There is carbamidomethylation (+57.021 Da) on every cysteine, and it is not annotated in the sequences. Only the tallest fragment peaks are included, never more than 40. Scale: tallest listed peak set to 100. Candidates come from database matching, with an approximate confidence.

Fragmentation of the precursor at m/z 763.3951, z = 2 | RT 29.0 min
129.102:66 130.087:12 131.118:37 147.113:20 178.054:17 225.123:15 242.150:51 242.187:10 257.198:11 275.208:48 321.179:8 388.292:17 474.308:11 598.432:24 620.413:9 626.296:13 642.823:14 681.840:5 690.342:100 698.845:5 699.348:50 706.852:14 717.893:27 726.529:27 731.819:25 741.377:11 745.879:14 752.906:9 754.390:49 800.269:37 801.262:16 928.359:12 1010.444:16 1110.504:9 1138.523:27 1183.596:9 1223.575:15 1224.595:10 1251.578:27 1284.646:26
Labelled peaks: 147.113: y(1), 275.208: y(2), 388.292: y(3), 598.432: y(5), 726.529: y(6), 1183.596: y(9), 1284.646: y(10), 642.823: y(10)^2, 706.852: y(11)^2, 242.150: b(2), 800.269: b(6), 928.359: b(7), 1251.578: b(10), 626.296: b(10)^2, 690.342: b(11)^2, 129.102: y(1)-H2O, 130.087: y(1)-NH3, 257.198: y(2)-H2O, 225.123: b(2)-NH3, 681.840: b(11)-NH3^2, 754.390: precursor-H2O^2, 242.187: internal LK
ID: LQTCCDKPLLKK + a sodium ion in place of a proton (+21.982 Da) (site open), probability 90%
From protein: Albumin (Alb, P07724) | Residues: 299-310 | Organism: Mus musculus | Neutral mass: 1524.776 Da

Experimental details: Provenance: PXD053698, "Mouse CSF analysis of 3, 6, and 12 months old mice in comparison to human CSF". Organisms in this study: Homo sapiens and Mus musculus. The sample: material: cerebrospinal fluid. The protein sample was treated with trypsin for digestion. Data were collected with HCD fragmentation on Q Exactive.